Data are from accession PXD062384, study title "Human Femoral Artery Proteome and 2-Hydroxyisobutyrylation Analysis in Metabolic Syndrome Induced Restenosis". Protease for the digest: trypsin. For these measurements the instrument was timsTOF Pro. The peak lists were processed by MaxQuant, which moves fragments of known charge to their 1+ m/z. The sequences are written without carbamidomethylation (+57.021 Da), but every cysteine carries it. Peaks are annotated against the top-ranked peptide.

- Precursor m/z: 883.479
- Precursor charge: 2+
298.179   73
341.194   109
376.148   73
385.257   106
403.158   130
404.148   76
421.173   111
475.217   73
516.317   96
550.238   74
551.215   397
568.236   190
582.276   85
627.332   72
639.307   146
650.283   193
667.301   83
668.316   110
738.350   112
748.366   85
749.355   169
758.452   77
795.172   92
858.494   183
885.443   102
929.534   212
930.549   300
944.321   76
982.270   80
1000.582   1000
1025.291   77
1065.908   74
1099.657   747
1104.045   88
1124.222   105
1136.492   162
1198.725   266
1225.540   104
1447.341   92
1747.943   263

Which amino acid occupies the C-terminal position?
Arginine [R].

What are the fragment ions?
y4 516.317, y7 858.494, y8 929.534, y9 1000.582, y10 1099.657, y11 1198.725, b3 421.173, b4 568.236, b5 667.301, b3-18 403.158, b3-17 404.148, b4-18 550.238, b4-17 551.215, b5-17 650.283, b6-18 748.366, b6-17 749.355

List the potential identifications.
QEYFVVAATLQDIIR
Estimated confidence: 99%

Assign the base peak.
Identity of m/z 1000.582: y9 - the last 9 residues (AATLQDIIR), charge 1+.

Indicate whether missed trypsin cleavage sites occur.
Count: 0.

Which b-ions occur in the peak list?
b3, b4 and b5.

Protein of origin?
Glycogen phosphorylase, brain form (PYGB, P11216), residues 296 to 310 (other genes whose proteins hold it: 3).